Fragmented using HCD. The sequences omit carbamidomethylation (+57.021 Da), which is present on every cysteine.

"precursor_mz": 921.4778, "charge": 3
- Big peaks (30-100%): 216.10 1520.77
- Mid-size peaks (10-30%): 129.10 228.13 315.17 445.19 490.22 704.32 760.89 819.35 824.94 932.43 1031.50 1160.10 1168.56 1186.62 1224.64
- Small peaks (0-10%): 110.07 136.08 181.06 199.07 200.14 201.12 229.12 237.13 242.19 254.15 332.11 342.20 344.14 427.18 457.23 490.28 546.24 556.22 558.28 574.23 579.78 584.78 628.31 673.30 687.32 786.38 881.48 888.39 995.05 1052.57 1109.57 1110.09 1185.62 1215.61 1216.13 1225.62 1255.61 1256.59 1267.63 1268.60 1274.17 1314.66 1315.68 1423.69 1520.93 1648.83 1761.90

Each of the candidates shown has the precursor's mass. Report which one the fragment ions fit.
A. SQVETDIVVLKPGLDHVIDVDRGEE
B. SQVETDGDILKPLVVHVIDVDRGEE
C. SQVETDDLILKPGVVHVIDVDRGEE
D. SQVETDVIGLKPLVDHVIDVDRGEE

Which one? C, SQVETDDLILKPGVVHVIDVDRGEE.

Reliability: 0.99
Assignments:
b2+	216.10
y14+	1520.77
y14++	760.89
b3+	315.17
y8+	932.43
y9+	1031.50
y6+	704.32
y15++	824.94
internal VETD	445.19
y4+	490.22
internal QV	228.13
y10+	1168.56
y7+	819.35
y22++	1224.64
y21++	1160.10
y23++	1274.17
y16++	881.48
internal DDL	344.14
y22-NH3++	1216.13
y10++	584.78
internal LK	242.19
internal VE	229.12
y11+	1267.63
b2-NH3+	199.07
internal TDD	332.11
internal DDLI	457.23
internal PGV	254.15
internal DLI	342.20
internal VH	237.13
internal VE-CO	201.12
internal QV-CO	200.14
internal PGVVH	490.28
immonium H	110.07
b4-NH3+	427.18
b8+	888.39